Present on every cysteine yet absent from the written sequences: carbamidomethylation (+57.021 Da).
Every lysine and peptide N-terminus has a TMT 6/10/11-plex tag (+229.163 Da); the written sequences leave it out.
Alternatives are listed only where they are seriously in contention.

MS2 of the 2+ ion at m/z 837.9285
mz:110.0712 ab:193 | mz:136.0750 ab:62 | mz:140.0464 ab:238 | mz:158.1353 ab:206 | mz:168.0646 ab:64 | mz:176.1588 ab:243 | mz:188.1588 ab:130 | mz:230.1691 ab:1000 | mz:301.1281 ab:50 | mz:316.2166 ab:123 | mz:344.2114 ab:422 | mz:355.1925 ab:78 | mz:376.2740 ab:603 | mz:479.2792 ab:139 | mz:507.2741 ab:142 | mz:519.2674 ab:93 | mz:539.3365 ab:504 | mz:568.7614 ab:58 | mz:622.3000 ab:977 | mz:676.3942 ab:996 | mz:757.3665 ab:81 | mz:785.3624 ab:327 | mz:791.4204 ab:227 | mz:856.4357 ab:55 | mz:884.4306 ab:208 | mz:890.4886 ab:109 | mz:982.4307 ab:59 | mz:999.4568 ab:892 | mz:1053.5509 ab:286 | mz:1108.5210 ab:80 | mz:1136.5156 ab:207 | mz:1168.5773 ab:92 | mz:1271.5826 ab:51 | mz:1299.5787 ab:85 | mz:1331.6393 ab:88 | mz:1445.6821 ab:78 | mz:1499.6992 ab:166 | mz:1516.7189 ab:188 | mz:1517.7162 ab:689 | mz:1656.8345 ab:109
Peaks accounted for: y1 at 376.2740; y2 at 539.3365; y3 at 676.3942; y4 at 791.4204; y5 at 890.4886; y6 at 1053.5509; y7 at 1168.5773; y8 at 1331.6393; b1 at 344.2114; b2 at 507.2741; b3 at 622.3000; b4 at 785.3624; b5 at 884.4306; b6 at 999.4568; b7 at 1136.5156; b7^2 at 568.7614; b8 at 1299.5787; b6-17 at 982.4307; a1 at 316.2166; a2 at 479.2792; a4 at 757.3665; a5 at 856.4357; a7 at 1108.5210; a8 at 1271.5826; internal-HY at 301.1281; immonium H at 110.0712; immonium Y at 136.0750; intact tag at 230.1691
Peptide: NYDYVDHYK
Confidence: 99%
Elemental formula: C72[13C]8H113N15[15N]2O22
Error: -1.8 ppm
Protein: Uncharacterized protein (NEMVEDRAFT_v1g238064, A7RGF1)
Protein positions: 314-322
Protein's organism: Nematostella vectensis
Precursor neutral mass: 1673.842 Da
Order not fixed by the main ion series: none

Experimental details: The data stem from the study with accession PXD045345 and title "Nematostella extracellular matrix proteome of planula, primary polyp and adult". Sample origin: Nematostella vectensis. The sample: material: decellularized mesoglea (extracellular matrix). Enzyme: trypsin. Note that the instrument was Q Exactive.